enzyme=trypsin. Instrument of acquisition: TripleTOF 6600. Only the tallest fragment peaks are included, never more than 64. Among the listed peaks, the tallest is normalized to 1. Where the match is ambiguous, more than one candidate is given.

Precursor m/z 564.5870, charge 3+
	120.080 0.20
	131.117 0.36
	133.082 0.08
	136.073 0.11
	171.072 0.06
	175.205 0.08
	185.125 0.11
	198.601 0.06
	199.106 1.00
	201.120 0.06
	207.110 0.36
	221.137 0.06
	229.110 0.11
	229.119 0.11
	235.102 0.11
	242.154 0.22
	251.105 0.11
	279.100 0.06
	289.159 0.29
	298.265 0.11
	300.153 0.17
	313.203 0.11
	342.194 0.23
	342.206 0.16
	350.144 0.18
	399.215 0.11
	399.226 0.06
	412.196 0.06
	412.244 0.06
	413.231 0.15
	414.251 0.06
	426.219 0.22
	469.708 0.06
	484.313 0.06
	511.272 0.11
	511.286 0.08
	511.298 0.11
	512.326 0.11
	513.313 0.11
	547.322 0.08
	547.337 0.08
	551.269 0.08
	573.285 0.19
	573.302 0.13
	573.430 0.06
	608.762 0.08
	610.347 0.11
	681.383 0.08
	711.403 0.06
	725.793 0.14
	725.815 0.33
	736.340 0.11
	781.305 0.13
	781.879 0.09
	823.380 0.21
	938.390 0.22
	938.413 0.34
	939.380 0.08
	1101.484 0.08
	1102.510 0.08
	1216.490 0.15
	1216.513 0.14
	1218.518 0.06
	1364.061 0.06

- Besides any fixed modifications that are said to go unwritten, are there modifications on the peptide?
  Negative.

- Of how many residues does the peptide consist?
  Length: 13 residues.

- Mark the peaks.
  y2 +NR = 289.159 | y3 +H = 426.219 | y4 +F = 573.285 | y5 +Y = 736.340 | y6 +S = 823.380 | y6^2 = 412.196 | y7 +D = 938.413 | y7^2 = 469.708 | y8 +Y = 1101.484 | y9 +D = 1216.513 | y9^2 = 608.762 | y11^2 +SF = 725.815 | b2 +LQ = 242.154 | y12-NH3^2 = 781.305 | b8-H2O = 938.390 | b8-NH3 = 939.380 | immonium F = 120.080 | immonium Y = 136.073

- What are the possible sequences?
  LQSFDYDSYFHNR - 0.99